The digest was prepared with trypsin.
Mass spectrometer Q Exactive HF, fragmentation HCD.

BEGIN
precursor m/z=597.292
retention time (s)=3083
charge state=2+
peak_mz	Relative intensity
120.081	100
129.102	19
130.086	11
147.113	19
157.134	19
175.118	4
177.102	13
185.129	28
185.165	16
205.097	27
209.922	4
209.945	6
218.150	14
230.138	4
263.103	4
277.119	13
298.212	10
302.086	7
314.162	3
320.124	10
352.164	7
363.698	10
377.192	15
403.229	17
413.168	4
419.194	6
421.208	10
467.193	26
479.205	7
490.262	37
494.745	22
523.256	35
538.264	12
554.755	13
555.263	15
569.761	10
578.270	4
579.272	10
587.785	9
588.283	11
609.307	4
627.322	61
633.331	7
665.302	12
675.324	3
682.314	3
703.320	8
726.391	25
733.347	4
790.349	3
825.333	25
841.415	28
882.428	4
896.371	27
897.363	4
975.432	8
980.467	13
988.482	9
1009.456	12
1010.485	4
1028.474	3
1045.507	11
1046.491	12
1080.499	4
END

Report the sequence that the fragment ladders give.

In neutral form, the 2+ precursor at m/z 597.292 has a mass of 1192.569 Da.

From the C-terminus, the y series, with water plus one proton (19.018) as its origin:
y1 175.118: +156.100 = R
y(n) 479.205: +304.087 = a gap of unknown composition
y(n) 578.270: +99.065 = V
y(n) 665.302: +87.032 = S
y(n) 825.333: +160.031 = C(+57.02)
y(n) 896.371: +71.038 = A
y(n) 1009.456: +113.085 = L/I
y(n) 1080.499: +71.043 = A
Gap between the last y ion and the whole peptide (MH+): 113.08 = L/I

Starting from a proton (1.007), the b series reads from the N-terminus:
b2 185.129: +184.122 = a gap that may be A + L/I (this step gives no order)
b3 298.212: +113.083 = L/I

These singly charged ions give only part of the sequence: LALAC[+57.0215]SV<304.087>R. Any L could be I.

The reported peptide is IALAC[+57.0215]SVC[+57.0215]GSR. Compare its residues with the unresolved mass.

- C[+57.0215]GS: calculated 304.084, observed 304.087
Whole peptide: calculated 1192.569 Da, measured 1192.569.

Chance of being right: 99%
Marked peaks:
175.118	y1
479.205	y4
578.270	y5
665.302	y6
825.333	y7
413.168	y7²⁺
896.371	y8
1009.456	y9
1080.499	y10
185.129	b2
298.212	b3
157.134	a2
588.283	parent-H2O²⁺
Probably mixed in: FGFDVHSGQAK (2+, m/z 596.79): y1 147.113, b2 205.097, y2 218.150, b3 352.164, y4 403.229, b4 467.193, y5 490.262, y6 627.322, b6 703.320, y7 726.391, b7 790.349, y8 841.415, b9 975.432, y9 988.482, y10 1045.507